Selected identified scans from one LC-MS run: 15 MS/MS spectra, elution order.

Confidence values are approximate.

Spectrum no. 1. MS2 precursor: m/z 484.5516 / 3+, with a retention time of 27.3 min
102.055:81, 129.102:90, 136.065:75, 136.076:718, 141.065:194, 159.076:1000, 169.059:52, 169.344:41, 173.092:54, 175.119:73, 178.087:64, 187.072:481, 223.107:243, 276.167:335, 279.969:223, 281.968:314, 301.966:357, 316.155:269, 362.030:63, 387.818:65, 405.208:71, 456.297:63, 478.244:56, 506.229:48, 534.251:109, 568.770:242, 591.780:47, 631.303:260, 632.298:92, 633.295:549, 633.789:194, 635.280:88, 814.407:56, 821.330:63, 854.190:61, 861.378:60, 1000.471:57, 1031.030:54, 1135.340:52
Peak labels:
159.076,a2
136.076,immonium Y
633.295,y10^2
187.072,b2
276.167,y2
316.155,y5^2
631.303,y5
568.770,y9^2
534.251,y4
635.280,b5
102.055,immonium E
175.119,y1
405.208,y3
821.330,b7
169.059,b2-H2O
Peptide call: DAEYRGEPEETR [99%]

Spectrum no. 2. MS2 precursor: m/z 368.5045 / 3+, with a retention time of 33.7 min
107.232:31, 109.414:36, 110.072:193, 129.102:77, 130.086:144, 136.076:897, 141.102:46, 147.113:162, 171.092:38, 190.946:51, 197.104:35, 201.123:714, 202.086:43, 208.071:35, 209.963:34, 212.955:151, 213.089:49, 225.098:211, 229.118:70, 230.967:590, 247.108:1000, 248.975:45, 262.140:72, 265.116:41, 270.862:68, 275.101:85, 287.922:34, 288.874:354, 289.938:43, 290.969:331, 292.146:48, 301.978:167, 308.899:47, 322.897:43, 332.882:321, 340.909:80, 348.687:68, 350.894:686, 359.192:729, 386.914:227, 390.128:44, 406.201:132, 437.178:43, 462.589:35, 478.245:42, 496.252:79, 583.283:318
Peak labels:
136.076,immonium Y
359.192,y3
583.283,y5
110.072,immonium H
147.113,y1
130.086,y1-NH3
406.201,y7^2
275.101,b2-H2O
496.252,y4
129.102,y1-H2O
262.140,y2
348.687,y6^2
292.146,y5^2
390.128,b3-H2O
437.178,int SHPD
478.245,y4-H2O
265.116,a2
171.092,y3-H2O^2
Peptide call: EYDLSHPDK [99%]

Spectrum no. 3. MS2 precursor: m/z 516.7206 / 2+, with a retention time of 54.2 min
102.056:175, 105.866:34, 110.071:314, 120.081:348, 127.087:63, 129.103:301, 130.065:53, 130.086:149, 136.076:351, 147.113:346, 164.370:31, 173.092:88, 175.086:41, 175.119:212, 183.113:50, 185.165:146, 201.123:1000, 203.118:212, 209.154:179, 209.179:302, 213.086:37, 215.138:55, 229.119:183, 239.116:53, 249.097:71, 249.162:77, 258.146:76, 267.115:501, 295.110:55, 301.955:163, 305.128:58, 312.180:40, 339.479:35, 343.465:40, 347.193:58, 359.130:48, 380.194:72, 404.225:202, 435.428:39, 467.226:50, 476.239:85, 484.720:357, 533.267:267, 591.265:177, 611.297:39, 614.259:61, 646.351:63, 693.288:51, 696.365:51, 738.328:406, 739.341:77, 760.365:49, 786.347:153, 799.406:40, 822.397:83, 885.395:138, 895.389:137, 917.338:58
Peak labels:
267.115,a2
738.328,y6
484.720,prec-CH4SO^2
120.081,immonium F
147.113,y1
129.103,y1-H2O
591.265,y5
102.056,immonium E
130.086,y1-NH3
885.395,y7
476.239,y4
258.146,y2-H2O
347.193,y3
295.110,b2
693.288,b6-CH4SO
Peptide call: M[Oxidation]FFDEAEK [99%]

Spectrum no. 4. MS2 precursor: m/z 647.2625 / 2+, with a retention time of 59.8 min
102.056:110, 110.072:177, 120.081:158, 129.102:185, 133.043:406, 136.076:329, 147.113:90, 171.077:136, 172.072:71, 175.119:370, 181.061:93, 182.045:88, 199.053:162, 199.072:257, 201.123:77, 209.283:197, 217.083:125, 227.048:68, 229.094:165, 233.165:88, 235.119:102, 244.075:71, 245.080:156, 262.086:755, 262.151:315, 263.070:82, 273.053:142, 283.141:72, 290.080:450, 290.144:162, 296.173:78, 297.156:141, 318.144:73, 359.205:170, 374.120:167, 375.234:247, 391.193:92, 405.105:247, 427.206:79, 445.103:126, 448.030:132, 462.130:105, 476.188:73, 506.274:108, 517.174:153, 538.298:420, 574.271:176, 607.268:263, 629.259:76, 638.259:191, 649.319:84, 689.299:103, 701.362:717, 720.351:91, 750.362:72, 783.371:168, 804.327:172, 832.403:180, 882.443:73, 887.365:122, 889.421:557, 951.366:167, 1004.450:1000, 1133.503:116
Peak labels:
1004.450,y8
262.086,a2
701.362,y5
889.421,y7
290.080,b2
538.298,y4
133.043,a1
175.119,y1
136.076,immonium Y
262.151,y2
375.234,y3
405.105,b3
638.259,prec-H2O^2
832.403,y6
1133.503,y9
102.056,immonium E
462.130,b4
201.123,int IS
Peptide call: C[Carbamidomethyl]EDGMYYISR [90%]

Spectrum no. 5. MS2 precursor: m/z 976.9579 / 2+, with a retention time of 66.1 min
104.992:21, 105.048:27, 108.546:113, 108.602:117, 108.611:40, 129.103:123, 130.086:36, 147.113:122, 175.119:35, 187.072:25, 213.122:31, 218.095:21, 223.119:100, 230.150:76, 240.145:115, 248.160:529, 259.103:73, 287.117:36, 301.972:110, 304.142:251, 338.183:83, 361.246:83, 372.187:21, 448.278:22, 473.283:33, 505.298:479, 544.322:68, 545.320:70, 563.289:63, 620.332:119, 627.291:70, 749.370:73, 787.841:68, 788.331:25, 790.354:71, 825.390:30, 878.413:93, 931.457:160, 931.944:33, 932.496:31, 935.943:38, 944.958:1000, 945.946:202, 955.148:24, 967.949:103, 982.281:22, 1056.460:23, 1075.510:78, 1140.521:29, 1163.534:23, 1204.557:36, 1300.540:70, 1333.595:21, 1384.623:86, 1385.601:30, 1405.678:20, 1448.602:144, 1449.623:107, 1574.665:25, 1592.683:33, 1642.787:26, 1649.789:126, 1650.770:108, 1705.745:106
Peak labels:
944.958,prec-CH4SO^2
248.160,y2
505.298,y5
304.142,b2
1448.602,b11
1649.789,y14
129.103,y1-H2O
147.113,y1
620.332,y6
240.145,b2-CH4SO
1705.745,b14
967.949,prec-H2O^2
878.413,y8
1384.623,b11-CH4SO
361.246,y3
1075.510,b8
230.150,y2-H2O
749.370,y7
790.354,b6
627.291,b5
787.841,b13-H2O^2
130.086,y1-NH3
287.117,b2-NH3
1204.557,b9
1592.683,b13
825.390,y14^2
788.331,b13-NH3^2
1574.665,b13-H2O
448.278,y4
1333.595,b10
Peptide call: M[Oxidation]RPPEYWVEEDGSITK [99%]

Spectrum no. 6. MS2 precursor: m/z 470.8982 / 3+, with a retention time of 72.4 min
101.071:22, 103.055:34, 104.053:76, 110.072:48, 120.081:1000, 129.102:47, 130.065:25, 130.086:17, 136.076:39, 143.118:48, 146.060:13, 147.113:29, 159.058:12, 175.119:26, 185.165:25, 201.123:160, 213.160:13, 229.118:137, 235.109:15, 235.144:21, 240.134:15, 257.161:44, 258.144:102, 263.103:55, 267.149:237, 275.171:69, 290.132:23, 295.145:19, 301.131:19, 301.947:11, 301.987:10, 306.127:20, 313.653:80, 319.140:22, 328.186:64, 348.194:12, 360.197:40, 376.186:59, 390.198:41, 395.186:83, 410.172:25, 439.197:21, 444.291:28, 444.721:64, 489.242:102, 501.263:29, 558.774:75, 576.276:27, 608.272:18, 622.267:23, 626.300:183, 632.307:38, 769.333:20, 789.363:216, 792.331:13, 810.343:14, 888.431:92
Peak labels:
120.081,immonium F
267.149,a2
789.363,y6
626.300,y5
201.123,int DI-CO
229.118,int DI
489.242,y4
888.431,y7
395.186,y6^2
313.653,y5^2
558.774,y9^2
328.186,int DIV
444.721,y7^2
376.186,int FDI
263.103,int FD
110.072,immonium H
360.197,y3
136.076,immonium Y
632.307,y10^2
501.263,y8^2
175.119,y1
410.172,b3
185.165,int IV-CO
301.131,int YH
295.145,b2
235.109,int FD-CO
213.160,int IV
Peptide call: FFDIVYHENAR [99%]

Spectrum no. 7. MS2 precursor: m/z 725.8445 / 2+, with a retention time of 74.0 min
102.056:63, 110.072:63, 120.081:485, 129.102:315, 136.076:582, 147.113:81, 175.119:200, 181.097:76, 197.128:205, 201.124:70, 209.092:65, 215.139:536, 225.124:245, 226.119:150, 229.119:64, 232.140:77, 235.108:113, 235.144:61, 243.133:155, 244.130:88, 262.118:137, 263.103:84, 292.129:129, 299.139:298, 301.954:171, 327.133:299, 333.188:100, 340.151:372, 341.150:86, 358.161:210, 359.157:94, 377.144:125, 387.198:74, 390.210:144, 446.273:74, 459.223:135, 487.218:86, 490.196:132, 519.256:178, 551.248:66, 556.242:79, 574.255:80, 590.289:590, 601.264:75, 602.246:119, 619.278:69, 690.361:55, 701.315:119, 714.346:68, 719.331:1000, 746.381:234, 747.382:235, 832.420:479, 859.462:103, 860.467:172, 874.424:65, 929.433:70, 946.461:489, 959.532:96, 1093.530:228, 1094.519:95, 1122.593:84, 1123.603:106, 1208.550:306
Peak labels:
719.331,y6
590.289,y5
215.139,a2
946.461,y8
120.081,immonium F
832.420,y7
340.151,b3-H2O
1208.550,y10
225.124,b2-H2O
1093.530,y9
358.161,b3
175.119,y1
519.256,y4
243.133,b2
390.210,y3
262.118,int FN
377.144,int DFN
602.246,b5-NH3
701.315,y6-H2O
235.108,int DF-CO
487.218,b4-H2O
263.103,int DF
601.264,b5-H2O
929.433,y8-NH3
201.124,int LD-CO
619.278,b5
714.346,b6-H2O
229.119,int LD
102.056,a1
Peptide call: ELDFNIEAENTR [99%]

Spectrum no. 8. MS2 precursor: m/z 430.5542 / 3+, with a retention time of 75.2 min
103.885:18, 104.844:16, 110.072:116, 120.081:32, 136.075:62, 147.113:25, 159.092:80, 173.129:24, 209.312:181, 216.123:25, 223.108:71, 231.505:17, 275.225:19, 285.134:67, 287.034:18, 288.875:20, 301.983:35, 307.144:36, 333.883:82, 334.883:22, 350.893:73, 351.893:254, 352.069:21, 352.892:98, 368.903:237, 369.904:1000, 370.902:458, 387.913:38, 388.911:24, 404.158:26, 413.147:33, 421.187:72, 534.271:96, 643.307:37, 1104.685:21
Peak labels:
110.072,immonium H
534.271,y4
421.187,y3
643.307,b5
307.144,y2
120.081,immonium F
404.158,y3-NH3
147.113,y1
Peptide call: LFHMNILNC[Carbamidomethyl]K [90%]

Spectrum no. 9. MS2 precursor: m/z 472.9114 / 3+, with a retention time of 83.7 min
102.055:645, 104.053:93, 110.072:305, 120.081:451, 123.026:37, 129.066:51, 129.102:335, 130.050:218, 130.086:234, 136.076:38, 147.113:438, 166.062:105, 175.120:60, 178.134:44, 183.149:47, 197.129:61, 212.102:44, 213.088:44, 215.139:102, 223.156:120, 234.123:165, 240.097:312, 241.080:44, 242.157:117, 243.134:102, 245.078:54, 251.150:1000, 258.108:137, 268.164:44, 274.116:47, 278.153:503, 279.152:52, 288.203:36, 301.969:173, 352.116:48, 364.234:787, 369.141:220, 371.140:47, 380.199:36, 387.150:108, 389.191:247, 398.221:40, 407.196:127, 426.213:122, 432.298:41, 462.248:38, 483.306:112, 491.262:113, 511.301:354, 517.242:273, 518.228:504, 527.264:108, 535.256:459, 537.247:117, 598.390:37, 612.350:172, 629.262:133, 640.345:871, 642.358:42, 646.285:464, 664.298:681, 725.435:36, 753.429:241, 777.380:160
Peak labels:
251.150,b2
640.345,b5
364.234,b3
664.298,y5
102.055,immonium E
518.228,y4-NH3
278.153,y2
646.285,y5-H2O
535.256,y4
120.081,immonium F
147.113,y1
511.301,b4
129.102,y1-H2O
240.097,int EQ-H2O
110.072,immonium H
517.242,y4-H2O
389.191,y6^2
753.429,b6
130.086,y1-NH3
369.141,int EQE-H2O
612.350,a5
777.380,y6
258.108,int EQ
407.196,y3
223.156,a2
483.306,a4
527.264,int HLFE
387.150,int EQE
243.134,int EL
215.139,int EL-CO
104.053,immonium M
398.221,int HLF
725.435,a6
Peptide call: LHLFELEQEMK [99%]

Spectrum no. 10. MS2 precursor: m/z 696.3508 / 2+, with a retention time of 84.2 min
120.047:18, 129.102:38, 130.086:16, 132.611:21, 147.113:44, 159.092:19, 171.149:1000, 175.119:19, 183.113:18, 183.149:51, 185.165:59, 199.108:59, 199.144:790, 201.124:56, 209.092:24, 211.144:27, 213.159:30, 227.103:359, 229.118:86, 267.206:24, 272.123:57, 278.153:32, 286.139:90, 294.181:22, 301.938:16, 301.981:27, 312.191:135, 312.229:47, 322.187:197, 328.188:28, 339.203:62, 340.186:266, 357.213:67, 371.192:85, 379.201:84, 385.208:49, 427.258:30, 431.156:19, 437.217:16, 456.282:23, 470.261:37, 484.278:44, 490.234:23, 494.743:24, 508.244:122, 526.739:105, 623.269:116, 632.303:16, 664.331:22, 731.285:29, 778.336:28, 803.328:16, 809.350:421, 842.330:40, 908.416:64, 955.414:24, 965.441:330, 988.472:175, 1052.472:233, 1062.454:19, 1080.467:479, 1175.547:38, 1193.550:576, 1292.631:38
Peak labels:
171.149,a2
199.144,b2
1193.550,y10
1080.467,y9
809.350,y6
965.441,y8
508.244,y4
623.269,y5
286.139,int IDG
229.118,int ID
379.201,y3
908.416,y7
185.165,int VI-CO
272.123,int DGV
201.124,int ID-CO
385.208,int VIDG
312.229,b3
147.113,y1
484.278,b5
129.102,y1-H2O
1175.547,y10-H2O
1292.631,y11
278.153,y2
427.258,b4
213.159,int VI
328.188,int VID
490.234,y4-H2O
456.282,a5
431.156,int WDE
159.092,immonium W
1062.454,y9-H2O
130.086,y1-NH3
Peptide call: VVIDGVWDETMK [99%]

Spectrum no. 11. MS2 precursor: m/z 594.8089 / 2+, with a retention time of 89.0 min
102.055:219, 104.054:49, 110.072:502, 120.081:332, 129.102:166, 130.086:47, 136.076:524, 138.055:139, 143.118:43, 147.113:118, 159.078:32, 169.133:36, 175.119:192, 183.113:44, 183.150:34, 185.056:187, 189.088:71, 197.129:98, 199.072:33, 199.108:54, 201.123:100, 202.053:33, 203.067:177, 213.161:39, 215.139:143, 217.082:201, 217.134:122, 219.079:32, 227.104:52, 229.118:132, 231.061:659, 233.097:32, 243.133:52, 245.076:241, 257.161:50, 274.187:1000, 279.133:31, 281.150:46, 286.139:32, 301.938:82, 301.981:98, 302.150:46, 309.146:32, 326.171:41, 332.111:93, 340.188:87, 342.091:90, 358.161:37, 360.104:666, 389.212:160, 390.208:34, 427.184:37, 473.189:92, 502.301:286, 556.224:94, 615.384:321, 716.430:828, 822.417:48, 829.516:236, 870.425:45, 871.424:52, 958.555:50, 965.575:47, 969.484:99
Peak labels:
274.187,y2
716.430,y6
360.104,b3
231.061,b2
615.384,y5
502.301,y4
245.076,int DE
829.516,y7
102.055,immonium E
217.082,int DE-CO
175.119,y1
203.067,a2
389.212,y3
215.139,int LT
229.118,int LD
201.123,int LD-CO
197.129,int LT-H2O
556.224,b5-H2O
332.111,a3
473.189,b4
342.091,b3-H2O
243.133,int EL
257.161,y2-NH3
958.555,y8
358.161,int DEL
Peptide call: DDELTILDVR [99%]

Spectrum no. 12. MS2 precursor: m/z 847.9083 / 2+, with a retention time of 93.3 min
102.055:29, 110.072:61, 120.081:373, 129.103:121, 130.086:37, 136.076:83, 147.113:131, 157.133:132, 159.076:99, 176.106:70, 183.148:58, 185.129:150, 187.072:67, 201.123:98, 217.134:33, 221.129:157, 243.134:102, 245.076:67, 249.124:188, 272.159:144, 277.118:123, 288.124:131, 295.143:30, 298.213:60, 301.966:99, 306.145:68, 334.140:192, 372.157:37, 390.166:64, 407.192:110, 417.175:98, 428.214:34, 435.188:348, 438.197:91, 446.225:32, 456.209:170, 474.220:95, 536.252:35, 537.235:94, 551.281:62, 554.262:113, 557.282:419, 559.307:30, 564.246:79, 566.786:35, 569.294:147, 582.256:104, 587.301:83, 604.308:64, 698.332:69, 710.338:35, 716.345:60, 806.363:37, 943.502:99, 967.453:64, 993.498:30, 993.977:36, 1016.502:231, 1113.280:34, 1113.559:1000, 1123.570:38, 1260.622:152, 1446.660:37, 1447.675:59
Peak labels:
1113.559,y10
557.282,y10^2
120.081,immonium F
435.188,b4
1016.502,y9
334.140,int GEF
249.124,b2
221.129,a2
1260.622,y11
147.113,y1
277.118,int EF
129.103,y1-H2O
554.262,a5
407.192,a4
582.256,b5
159.076,int TG
417.175,b4-H2O
201.123,y2-NH3
564.246,b5-H2O
306.145,b3
187.072,int GE
245.076,int DE
604.308,y5
130.086,y1-NH3
806.363,y7
102.055,immonium E
Peptide call: FTGEFPPLSDEAWAK [99%]

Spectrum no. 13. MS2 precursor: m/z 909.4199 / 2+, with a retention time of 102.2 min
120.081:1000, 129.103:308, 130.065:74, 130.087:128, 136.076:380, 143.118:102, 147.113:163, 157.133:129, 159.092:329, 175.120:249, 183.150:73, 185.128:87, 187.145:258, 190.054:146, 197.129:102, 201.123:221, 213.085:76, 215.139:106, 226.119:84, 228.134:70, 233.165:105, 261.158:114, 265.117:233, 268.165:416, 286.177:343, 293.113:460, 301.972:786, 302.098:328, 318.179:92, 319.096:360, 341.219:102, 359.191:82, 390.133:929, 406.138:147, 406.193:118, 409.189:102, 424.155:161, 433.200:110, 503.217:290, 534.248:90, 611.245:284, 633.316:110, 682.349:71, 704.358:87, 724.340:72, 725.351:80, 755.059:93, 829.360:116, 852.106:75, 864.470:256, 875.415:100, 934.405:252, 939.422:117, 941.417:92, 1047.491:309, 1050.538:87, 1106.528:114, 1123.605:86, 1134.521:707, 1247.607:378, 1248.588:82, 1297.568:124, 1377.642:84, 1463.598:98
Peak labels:
120.081,immonium F
1134.521,y10
293.113,b2
136.076,immonium Y
1247.607,y11
302.098,int DDA
1047.491,y9
934.405,y8
175.120,y1
265.117,a2
424.155,b3
406.193,y3
633.316,y5
534.248,y4
704.358,y6
1377.642,y12-NH3
Peptide call: EYMFLSIDDAVQAC[Carbamidomethyl]R [90%]

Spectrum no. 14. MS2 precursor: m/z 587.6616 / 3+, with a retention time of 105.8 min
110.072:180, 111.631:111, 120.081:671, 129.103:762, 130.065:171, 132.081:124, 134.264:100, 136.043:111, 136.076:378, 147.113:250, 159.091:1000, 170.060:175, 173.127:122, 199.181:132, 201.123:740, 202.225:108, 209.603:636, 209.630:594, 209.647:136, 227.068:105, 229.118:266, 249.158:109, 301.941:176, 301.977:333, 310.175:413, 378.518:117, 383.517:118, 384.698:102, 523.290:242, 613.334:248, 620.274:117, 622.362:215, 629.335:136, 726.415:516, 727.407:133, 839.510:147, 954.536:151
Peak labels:
159.091,immonium W
129.103,y1-H2O
726.415,b6
310.175,y2
136.076,immonium Y
147.113,y1
613.334,b5
523.290,y4
622.362,y5
839.510,b7
199.181,a2
Peptide call: LIRDDLLNWVVNYK [99%]

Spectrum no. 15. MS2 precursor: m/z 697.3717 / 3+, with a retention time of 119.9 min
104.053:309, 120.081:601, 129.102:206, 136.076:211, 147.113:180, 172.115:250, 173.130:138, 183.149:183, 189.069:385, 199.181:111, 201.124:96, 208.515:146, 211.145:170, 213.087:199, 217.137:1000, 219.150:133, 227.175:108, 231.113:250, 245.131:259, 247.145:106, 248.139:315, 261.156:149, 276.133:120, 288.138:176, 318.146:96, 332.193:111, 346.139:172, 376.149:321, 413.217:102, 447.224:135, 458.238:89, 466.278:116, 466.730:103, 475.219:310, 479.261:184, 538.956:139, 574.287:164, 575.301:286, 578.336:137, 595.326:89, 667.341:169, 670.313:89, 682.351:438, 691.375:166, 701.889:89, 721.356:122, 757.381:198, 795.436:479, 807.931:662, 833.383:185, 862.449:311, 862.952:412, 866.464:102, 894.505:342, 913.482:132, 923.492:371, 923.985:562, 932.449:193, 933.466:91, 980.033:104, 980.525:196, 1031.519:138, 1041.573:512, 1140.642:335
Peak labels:
807.931,y13^2
120.081,immonium F
1041.573,y8
795.436,y6
682.351,y5
894.505,y7
1140.642,y9
376.149,int PDY
248.139,a2
475.219,int PDYV
136.076,immonium Y
129.102,y1-H2O
932.449,b8-H2O
833.383,b7-H2O
147.113,y1
346.139,b3-NH3
574.287,int PDYVV
1031.519,b9-H2O
721.356,int PDYVVF
276.133,b2
466.278,y3
701.889,y11^2
458.238,b4-H2O
595.326,y4
Peptide call: QFSLPDYVVFVISEYRK [99%]

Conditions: In terms of species, the sample is from Arabidopsis thaliana. Proteins were proteolysed with trypsin. Acquisition details: instrument Q Exactive HF, fragmentation HCD.